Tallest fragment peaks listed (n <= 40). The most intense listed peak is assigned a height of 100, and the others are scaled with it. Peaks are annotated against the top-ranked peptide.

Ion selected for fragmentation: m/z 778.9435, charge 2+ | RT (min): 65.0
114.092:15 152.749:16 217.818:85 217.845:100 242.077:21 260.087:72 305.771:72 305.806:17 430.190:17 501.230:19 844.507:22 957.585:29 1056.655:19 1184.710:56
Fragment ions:
b2-H2O 242.08
b2 260.09
b4 430.19
b5 501.23
y7 844.51
y8 957.59
y9 1056.66
y11 1184.71
Suggested sequence: [Carbamidomethyl]-SDLGAVISLLLWGR 0.35 / anything else 0.65

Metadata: This one is from Homo sapiens. Sample conditions: material: HDL from plasma; clinical group: healthy control (potential kidney donor). Cleavage enzyme: trypsin. Instrument used: Q Exactive.